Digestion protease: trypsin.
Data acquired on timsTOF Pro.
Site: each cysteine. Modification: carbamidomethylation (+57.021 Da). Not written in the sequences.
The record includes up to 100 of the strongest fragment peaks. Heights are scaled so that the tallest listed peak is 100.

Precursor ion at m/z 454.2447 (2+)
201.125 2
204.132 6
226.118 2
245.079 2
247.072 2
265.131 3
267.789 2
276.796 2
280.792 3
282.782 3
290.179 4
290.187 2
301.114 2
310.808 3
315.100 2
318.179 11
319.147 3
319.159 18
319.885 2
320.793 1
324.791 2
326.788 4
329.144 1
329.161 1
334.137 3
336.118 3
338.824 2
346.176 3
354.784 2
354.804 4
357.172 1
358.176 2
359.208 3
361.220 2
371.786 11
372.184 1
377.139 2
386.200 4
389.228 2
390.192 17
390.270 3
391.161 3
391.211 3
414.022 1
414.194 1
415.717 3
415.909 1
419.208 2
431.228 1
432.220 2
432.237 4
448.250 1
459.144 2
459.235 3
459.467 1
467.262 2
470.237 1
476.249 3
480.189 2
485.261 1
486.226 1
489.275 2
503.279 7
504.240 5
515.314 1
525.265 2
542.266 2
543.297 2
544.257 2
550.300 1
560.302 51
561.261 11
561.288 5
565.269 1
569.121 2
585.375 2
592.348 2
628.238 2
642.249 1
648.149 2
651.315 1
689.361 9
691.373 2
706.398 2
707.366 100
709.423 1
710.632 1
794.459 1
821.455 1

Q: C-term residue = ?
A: Lysine [K].

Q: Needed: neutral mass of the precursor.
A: Using (m/z − 1.00728) × 2, the mass is 906.475 Da.

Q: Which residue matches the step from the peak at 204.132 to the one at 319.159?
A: The gap is 115.027, which matches aspartate (D), residue mass 115.027.

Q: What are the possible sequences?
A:
1. SIFGLADGK (confident)

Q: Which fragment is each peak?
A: 201.125 [b2] | 204.132 [y2] | 318.179 [internal-IFG] | 319.159 [y3] | 357.172 [internal-GLAD] | 372.184 [y4-H2O] | 390.192 [y4] | 485.261 [y5-H2O] | 503.279 [y5] | 560.302 [y6] | 689.361 [y7-H2O] | 707.366 [y7]

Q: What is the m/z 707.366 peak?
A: m/z 707.366 is assigned as y7, that is, the last 7 residues (FGLADGK), charge 1+.

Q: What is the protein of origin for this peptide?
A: alkaline phosphatase (LOC516378, E1BJE3), residues 392 to 400 (shared; other genes: 1).

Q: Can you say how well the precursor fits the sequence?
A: Expected m/z 454.2478; deviation -6.9 ppm.

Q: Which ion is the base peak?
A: The ion y7 accounts for m/z 707.366: the last 7 residues (FGLADGK), charge 1+.